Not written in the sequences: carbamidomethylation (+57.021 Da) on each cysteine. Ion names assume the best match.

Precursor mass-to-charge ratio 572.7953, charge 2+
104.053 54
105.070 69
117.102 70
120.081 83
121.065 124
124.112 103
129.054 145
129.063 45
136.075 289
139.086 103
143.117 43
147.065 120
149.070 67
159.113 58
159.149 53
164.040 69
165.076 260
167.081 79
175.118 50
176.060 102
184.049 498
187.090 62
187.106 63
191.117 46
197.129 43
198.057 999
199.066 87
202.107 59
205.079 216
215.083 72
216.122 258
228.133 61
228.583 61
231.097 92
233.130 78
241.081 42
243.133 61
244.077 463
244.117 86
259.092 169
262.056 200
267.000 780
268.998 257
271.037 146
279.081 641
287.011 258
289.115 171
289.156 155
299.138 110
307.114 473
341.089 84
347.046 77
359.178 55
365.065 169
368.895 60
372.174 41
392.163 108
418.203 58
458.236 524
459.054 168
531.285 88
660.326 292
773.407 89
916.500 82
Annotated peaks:
mz,ion
175.118,y1
289.156,y2
418.203,y3
531.285,y4
660.326,y5
773.407,y6
259.092,b2
372.174,b3
241.081,b2-H2O
231.097,a2
Peptide call: EELLEIENR
Confidence in the match: 90%
Modified residues: none
Calculated mass: 1143.5772 Da
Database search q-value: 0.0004
Protein: Asparagine--tRNA ligase, mitochondrial (DASC09_004820, A0AAV5QET0)
Residues the ladder does not order: none

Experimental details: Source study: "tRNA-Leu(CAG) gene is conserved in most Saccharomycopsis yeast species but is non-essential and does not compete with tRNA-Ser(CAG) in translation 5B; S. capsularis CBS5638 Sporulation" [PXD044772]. The sample is from Saccharomycopsis capsularis. Sample conditions: strain: CBS5638; material: cells; treatment: sporulation; time: 24 days; medium: YM agar. Peptides were produced with trypsin as the protease. Instrument = Q Exactive. Fragment peaks have been charge-reduced to 1+ wherever their charge could be determined.